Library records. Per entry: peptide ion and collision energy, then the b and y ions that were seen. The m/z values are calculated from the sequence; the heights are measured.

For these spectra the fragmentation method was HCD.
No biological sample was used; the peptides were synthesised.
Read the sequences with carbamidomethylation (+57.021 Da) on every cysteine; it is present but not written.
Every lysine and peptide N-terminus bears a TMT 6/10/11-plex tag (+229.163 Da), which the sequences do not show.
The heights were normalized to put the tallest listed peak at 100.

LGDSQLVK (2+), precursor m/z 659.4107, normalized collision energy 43
peak 343.254 / 34 <b1>
peak 376.276 / 86 <y1>
peak 400.276 / 15 <b2>
peak 475.344 / 40 <y2>
peak 515.303 / 100 <b3>
peak 588.428 / 20 <y3>
peak 602.335 / 24 <b4>
peak 716.487 / 5 <y4>
peak 730.393 / 58 <b5>
peak 803.519 / 19 <y5>
peak 843.477 / 26 <b6>
peak 918.546 / 2 <y6>
peak 942.546 / 9 <b7>
peak 975.567 / 8 <y7>

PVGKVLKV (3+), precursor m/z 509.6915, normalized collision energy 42
peak 118.086 / 5 <y1>
peak 420.789 / 37 <b4++>
peak 426.291 / 56 <b2>
peak 470.323 / 48 <b5++>
peak 475.344 / 89 <y2>
peak 483.313 / 22 <b3>
peak 522.881 / 10 <y5++>
peak 526.865 / 43 <b6++>
peak 551.392 / 92 <y6++>
peak 588.428 / 100 <y3>
peak 600.926 / 37 <y7++>
peak 1101.776 / 13 <y6>

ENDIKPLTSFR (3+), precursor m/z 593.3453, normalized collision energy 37
peak 175.119 / 56 <y1>
peak 322.187 / 4 <y2>
peak 359.213 / 16 <b1>
peak 409.219 / 4 <y3>
peak 473.256 / 9 <b2>
peak 510.267 / 6 <y4>
peak 529.816 / 86 <b5++>
peak 539.335 / 12 <y7++>
peak 578.342 / 5 <b6++>
peak 588.283 / 99 <b3>
peak 595.877 / 100 <y8++>
peak 623.351 / 4 <y5>
peak 634.884 / 18 <b7++>
peak 653.390 / 7 <y9++>
peak 685.408 / 16 <b8++>
peak 701.367 / 24 <b4>
peak 710.411 / 20 <y10++>
peak 720.404 / 61 <y6>
peak 728.924 / 16 <b9++>
peak 802.458 / 29 <b10++>
peak 1077.662 / 5 <y7>
peak 1190.746 / 2 <y8>

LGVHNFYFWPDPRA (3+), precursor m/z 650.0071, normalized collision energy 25
peak 318.705 / 5 <b4++>
peak 343.209 / 100 <y3>
peak 375.727 / 19 <b5++>
peak 449.261 / 25 <b6++>
peak 499.344 / 3 <b3>
peak 530.792 / 26 <b7++>
peak 555.289 / 11 <y5>
peak 604.327 / 36 <b8++>
peak 636.403 / 5 <b4>
peak 697.366 / 17 <b9++>
peak 741.368 / 8 <y6>
peak 750.446 / 1 <b5>
peak 803.406 / 32 <b11++>
peak 888.436 / 9 <y7>
peak 897.514 / 2 <b6>
peak 1051.500 / 5 <y8>
peak 1060.578 / 2 <b7>
peak 1198.568 / 1 <y9>
peak 1207.646 / 3 <b8>

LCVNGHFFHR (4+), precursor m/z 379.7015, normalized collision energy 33
peak 175.119 / 66 <y1>
peak 303.661 / 2 <y4++>
peak 312.178 / 23 <y2>
peak 343.254 / 100 <b1>
peak 372.190 / 30 <y5++>
peak 400.701 / 14 <y6++>
peak 457.723 / 19 <y7++>
peak 459.246 / 50 <y3>
peak 503.285 / 82 <b2>
peak 507.257 / 2 <y8++>
peak 602.353 / 3 <b3>
peak 606.315 / 87 <y4>
peak 743.374 / 8 <y5>
peak 800.395 / 5 <y6>

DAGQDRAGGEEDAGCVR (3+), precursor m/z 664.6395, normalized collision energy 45
peak 175.119 / 59 <y1>
peak 274.187 / 12 <y2>
peak 345.197 / 36 <b1>
peak 416.234 / 24 <b2>
peak 434.218 / 2 <y3>
peak 436.725 / 7 <b6++>
peak 472.243 / 3 <b7++>
peak 473.256 / 31 <b3>
peak 491.239 / 16 <y4>
peak 500.754 / 2 <b8++>
peak 529.265 / 8 <b9++>
peak 562.277 / 100 <y5>
peak 593.786 / 19 <b10++>
peak 601.314 / 25 <b4>
peak 638.789 / 17 <y12++>
peak 658.307 / 13 <b11++>
peak 677.304 / 20 <y6>
peak 696.302 / 3 <y13++>
peak 715.821 / 68 <b12++>
peak 716.341 / 69 <b5>
peak 751.339 / 8 <b13++>
peak 779.850 / 14 <b14++>
peak 788.842 / 2 <y15++>
peak 806.346 / 17 <y7>
peak 824.361 / 18 <y16++>
peak 909.400 / 3 <b16++>
peak 935.389 / 4 <y8>
peak 992.410 / 11 <y9>
peak 1049.432 / 28 <y10>
peak 1120.469 / 24 <y11>

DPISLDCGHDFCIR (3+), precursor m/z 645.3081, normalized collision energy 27
peak 175.119 / 22 <y1>
peak 288.203 / 3 <y2>
peak 345.197 / 32 <b1>
peak 424.198 / 50 <y6++>
peak 442.250 / 8 <b2>
peak 448.234 / 7 <y3>
peak 452.708 / 23 <y7++>
peak 532.724 / 100 <y8++>
peak 555.334 / 29 <b3>
peak 590.237 / 22 <y9++>
peak 595.302 / 33 <y4>
peak 612.798 / 27 <b9++>
peak 642.366 / 34 <b4>
peak 646.779 / 10 <y10++>
peak 670.311 / 48 <b10++>
peak 690.295 / 10 <y11++>
peak 710.329 / 51 <y5>
peak 743.845 / 9 <b11++>
peak 755.450 / 9 <b5>
peak 795.364 / 28 <y13++>
peak 823.861 / 9 <b12++>
peak 847.388 / 16 <y6>
peak 870.477 / 57 <b6>
peak 880.403 / 5 <b13++>
peak 904.409 / 20 <y7>
peak 1030.508 / 5 <b7>
peak 1064.440 / 10 <y8>
peak 1087.529 / 13 <b8>
peak 1179.467 / 7 <y9>
peak 1379.583 / 3 <y11>

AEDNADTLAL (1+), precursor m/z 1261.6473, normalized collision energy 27
peak 301.207 / 8 <b1>
peak 430.250 / 14 <b2>
peak 545.277 / 59 <b3>
peak 659.320 / 17 <b4>
peak 730.357 / 24 <b5>
peak 845.384 / 100 <b6>
peak 946.432 / 48 <b7>
peak 1059.516 / 81 <b8>
peak 1130.553 / 84 <b9>

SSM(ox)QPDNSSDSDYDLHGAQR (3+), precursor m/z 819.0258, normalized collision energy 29
peak 175.119 / 16 <y1>
peak 284.651 / 46 <y5++>
peak 303.178 / 9 <y2>
peak 317.202 / 4 <b1>
peak 341.193 / 18 <y6++>
peak 374.215 / 10 <y3>
peak 398.707 / 7 <y7++>
peak 404.234 / 9 <b2>
peak 431.236 / 90 <y4>
peak 480.238 / 24 <y8++>
peak 537.752 / 13 <y9++>
peak 551.270 / 35 <b3>
peak 568.295 / 58 <y5>
peak 581.268 / 15 <y10++>
peak 679.328 / 100 <b4>
peak 681.379 / 35 <y6>
peak 682.297 / 5 <y12++>
peak 725.813 / 10 <y13++>
peak 782.835 / 6 <y14++>
peak 796.406 / 38 <y7>
peak 888.875 / 15 <y16++>
peak 891.408 / 26 <b6>
peak 959.469 / 24 <y8>
peak 1005.451 / 15 <b7>
peak 1012.921 / 7 <b16++>
peak 1074.496 / 18 <y9>
peak 1092.483 / 10 <b8>
peak 1161.528 / 34 <y10>
peak 1179.515 / 5 <b9>
peak 1276.555 / 33 <y11>
peak 1294.542 / 10 <b10>
peak 1363.587 / 29 <y12>
peak 1450.619 / 20 <y13>
peak 1496.601 / 8 <b12>
peak 1564.662 / 14 <y14>
peak 1776.742 / 7 <y16>